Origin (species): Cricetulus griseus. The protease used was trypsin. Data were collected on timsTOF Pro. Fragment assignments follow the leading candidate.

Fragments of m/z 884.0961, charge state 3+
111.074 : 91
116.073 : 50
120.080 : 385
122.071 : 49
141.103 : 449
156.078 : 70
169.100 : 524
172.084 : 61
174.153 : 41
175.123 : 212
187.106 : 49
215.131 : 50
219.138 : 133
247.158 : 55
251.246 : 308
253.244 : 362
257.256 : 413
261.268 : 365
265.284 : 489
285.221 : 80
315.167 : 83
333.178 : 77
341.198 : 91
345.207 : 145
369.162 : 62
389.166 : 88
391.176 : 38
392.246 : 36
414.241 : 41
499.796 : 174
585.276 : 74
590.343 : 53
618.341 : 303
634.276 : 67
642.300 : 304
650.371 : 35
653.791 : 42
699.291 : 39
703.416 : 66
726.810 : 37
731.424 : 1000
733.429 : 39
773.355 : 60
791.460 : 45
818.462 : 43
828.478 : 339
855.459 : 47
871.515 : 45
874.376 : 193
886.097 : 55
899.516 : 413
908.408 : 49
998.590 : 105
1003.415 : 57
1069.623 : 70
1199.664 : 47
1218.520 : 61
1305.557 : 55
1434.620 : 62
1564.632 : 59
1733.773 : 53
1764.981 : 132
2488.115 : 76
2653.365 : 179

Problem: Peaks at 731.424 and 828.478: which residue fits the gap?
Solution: Here the gap is 97.054, a match for proline (P) with its residue mass of 97.053.

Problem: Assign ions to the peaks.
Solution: 585.276 = y(5); 642.300 = y(6); 874.376 = y(8); 1003.415 = y(9); 1218.520 = y(11); 1305.557 = y(12); 726.810 = y(13)++; 392.246 = b(1); 618.341 = b(3); 731.424 = b(4); 828.478 = b(5); 899.516 = b(6); 998.590 = b(7); 1069.623 = b(8); 1434.620 = y(13)-H2O; 1564.632 = y(14)-NH3; 1733.773 = y(16)-H2O; 590.343 = a(3); 871.515 = a(6); 120.080 = immonium F

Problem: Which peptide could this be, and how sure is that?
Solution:
#1 [+304.2071]-SPELPAVAEFSTNETMGHSADR: confident, 99%